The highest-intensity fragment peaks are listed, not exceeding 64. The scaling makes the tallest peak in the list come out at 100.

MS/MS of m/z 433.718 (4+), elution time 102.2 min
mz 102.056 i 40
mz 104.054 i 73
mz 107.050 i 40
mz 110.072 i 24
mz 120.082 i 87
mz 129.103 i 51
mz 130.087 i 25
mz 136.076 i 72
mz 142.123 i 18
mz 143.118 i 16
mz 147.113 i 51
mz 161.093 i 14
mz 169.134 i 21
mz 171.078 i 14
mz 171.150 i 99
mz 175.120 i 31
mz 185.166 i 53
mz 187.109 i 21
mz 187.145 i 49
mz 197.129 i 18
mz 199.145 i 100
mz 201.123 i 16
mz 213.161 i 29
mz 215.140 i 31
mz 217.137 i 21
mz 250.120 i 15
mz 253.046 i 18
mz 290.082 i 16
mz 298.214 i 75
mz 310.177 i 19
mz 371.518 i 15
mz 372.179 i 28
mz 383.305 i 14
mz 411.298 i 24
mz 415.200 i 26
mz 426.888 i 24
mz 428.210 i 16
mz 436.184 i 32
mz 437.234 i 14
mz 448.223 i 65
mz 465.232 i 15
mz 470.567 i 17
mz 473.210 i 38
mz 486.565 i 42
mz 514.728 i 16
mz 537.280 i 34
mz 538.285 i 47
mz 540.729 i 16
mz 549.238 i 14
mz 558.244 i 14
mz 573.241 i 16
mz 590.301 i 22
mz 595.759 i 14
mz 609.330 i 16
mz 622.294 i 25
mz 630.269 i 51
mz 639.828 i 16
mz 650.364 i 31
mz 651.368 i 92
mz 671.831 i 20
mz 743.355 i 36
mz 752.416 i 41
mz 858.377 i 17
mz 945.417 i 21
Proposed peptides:
1. VVVLMGSTSDLGHC(cam)EK, 0.99
Calculated monoisotopic mass: 1730.8331 Da
Explained intensity: 42%
Bond coverage: 11 of 15
Organism: Homo sapiens
Precursor neutral mass: 1730.843 Da
Explained peaks: 102.056 is imm E | 104.054 is imm M | 110.072 is imm H | 129.103 is y1-18 | 130.087 is y1-17 | 147.113 is y1 | 171.150 is a2 | 199.145 is b2 | 298.214 is b3 | 372.179 is y6^2+ | 383.305 is a4 | 411.298 is b4 | 436.184 is y3 | 473.210 is y8^2+ | 514.728 is y9-18^2+ | 558.244 is y10-18^2+ | 573.241 is y4 | 595.759 is y11^2+ | 630.269 is y5 | 639.828 is b13-18^2+ | 743.355 is y6 | 858.377 is y7 | 945.417 is y8

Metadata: The sample was taken from Homo sapiens. Sample conditions: material: colorectal tissue, microdissected cells (FFPE); clinical group: adenoma. Proteolysis: trypsin. Fragmentation technique: HCD.